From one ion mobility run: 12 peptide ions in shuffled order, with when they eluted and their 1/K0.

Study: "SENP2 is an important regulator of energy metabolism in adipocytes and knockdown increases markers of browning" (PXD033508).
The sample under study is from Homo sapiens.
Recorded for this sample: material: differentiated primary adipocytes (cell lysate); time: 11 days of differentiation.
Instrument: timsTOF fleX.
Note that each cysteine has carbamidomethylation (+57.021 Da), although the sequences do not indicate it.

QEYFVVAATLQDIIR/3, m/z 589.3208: 79.5 min, 1/K0 0.869
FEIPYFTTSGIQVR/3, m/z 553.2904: 67.1 min, 1/K0 0.864
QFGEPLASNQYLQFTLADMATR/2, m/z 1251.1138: 76.4 min, 1/K0 1.286
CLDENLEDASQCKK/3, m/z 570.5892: 10.5 min, 1/K0 0.849
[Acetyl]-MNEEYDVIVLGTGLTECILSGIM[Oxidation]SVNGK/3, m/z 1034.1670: 83.1 min, 1/K0 1.208
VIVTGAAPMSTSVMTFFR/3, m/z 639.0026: 71.4 min, 1/K0 0.915
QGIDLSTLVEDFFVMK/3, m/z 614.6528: 81.3 min, 1/K0 0.841
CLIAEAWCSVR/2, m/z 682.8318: 47.5 min, 1/K0 0.942
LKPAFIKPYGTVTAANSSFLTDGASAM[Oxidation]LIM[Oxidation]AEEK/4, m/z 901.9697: 52.2 min, 1/K0 0.974
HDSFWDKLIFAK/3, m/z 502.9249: 55.6 min, 1/K0 0.776
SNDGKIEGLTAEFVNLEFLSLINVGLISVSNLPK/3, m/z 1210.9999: 81.7 min, 1/K0 1.137
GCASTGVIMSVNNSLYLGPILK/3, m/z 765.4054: 67.4 min, 1/K0 0.942